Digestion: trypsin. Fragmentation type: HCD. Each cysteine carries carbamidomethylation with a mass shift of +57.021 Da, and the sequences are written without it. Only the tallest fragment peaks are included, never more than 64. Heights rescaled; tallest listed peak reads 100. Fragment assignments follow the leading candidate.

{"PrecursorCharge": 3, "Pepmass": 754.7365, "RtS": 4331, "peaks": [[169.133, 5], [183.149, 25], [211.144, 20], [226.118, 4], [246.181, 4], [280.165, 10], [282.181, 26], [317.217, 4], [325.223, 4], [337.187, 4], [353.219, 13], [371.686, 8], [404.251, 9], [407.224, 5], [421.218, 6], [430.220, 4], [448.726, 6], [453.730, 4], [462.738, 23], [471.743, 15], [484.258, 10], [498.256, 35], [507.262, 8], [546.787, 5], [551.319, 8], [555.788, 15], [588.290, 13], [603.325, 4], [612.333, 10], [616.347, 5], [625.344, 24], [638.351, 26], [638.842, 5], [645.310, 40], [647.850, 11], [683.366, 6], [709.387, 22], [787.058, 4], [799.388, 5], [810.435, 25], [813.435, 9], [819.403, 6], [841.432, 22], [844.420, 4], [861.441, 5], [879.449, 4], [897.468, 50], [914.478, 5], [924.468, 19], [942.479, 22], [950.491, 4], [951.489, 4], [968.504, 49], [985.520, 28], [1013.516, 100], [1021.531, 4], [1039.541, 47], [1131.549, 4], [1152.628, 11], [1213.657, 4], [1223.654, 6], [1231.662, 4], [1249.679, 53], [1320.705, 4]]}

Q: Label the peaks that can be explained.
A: 246.181 (y2 +VK), 317.217 (y3 +A), 404.251 (y4 +S), 551.319 (y5 +F), 638.351 (y6 +S), 709.387 (y7 +A), 810.435 (y8 +T), 897.468 (y9 +S), 968.504 (y10 +A), 1039.541 (y11 +A), 1152.628 (y12 +L), 1249.679 (y13 +P), 625.344 (y13^2), 1320.705 (y14 +A), 430.220 (b3 +RSW), 588.290 (b5 +SA), 645.310 (b6 +G), 371.686 (b7^2 +P), 841.432 (b8 +V), 421.218 (b8^2), 942.479 (b9 +T), 471.743 (b9^2), 1013.516 (b10 +A), 507.262 (b10^2), 555.788 (b11^2 +P), 1223.654 (b12 +L), 612.333 (b12^2), 647.850 (b13^2 +A), 683.366 (b14^2 +A), 879.449 (y9-H2O), 950.491 (y10-H2O), 1021.531 (y11-H2O), 1231.662 (y13-H2O), 924.468 (b9-H2O), 462.738 (b9-H2O^2), 498.256 (b10-H2O^2), 546.787 (b11-H2O^2), 603.325 (b12-H2O^2), 638.842 (b13-H2O^2), 813.435 (a8), 985.520 (a10), 183.149 (internal PL-CO), 211.144 (internal PL), 226.118 (internal AGP), 282.181 (internal APL), 353.219 (internal APLA), 951.489 (y10-H2O isotope)

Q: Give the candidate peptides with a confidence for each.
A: RSWSAGPVTAPLAASTASFSAVK - high, 99%

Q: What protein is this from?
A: Prickle planar cell polarity protein 3 (PRICKLE3, O43900), residues 380 to 402.

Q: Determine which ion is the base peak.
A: The peak at m/z 1013.516 is the ion b10, which here means the first 10 residues (RSWSAGPVTA), charge 1+.